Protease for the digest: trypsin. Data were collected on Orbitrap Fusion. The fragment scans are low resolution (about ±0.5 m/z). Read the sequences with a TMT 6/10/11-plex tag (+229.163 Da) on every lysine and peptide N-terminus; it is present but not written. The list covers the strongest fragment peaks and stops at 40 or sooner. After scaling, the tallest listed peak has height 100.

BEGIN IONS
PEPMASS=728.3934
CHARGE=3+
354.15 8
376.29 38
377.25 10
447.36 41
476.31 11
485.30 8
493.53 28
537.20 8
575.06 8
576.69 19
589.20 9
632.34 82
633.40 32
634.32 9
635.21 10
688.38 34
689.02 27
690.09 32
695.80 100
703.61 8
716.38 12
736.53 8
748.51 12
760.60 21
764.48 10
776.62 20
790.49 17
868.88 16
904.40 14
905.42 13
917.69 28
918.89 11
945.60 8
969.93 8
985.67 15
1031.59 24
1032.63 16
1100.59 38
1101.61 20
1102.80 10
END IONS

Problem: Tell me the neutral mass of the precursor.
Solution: M = (m/z − 1.00728) × 3 = 2182.158 Da.

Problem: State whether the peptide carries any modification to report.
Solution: Yes, it has phosphorylation on S8.

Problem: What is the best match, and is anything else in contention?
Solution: FVIVTQNS[Phospho]PQQGQAK
Confidence: near certain, 99%
Runners-up: none found

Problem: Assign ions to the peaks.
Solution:
m/z 695.80: p-H3PO4³⁺
m/z 632.34: y4
m/z 447.36: y2
m/z 376.29: y1
m/z 1100.59: b8-H3PO4
m/z 688.38: b4
m/z 633.40: y4+i
m/z 917.69: b6
m/z 493.53: y7²⁺
m/z 689.02: y10-H2O²⁺
m/z 1031.59: b7
m/z 760.60: y5
m/z 1101.61: b8-H3PO4+i
m/z 776.62: b11²⁺
m/z 576.69: y8²⁺
m/z 868.88: b13²⁺
m/z 1032.63: b7+i
m/z 985.67: y7
m/z 904.40: b14²⁺ or y14²⁺
m/z 748.51: y11²⁺
m/z 476.31: b2
m/z 703.61: b10-H2O²⁺

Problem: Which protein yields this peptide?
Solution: Transcription initiation factor TFIID subunit 6 (Taf6, P49847), residues 526 to 540.

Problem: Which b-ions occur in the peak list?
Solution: b2, b4, b6, b7, b11 and b13.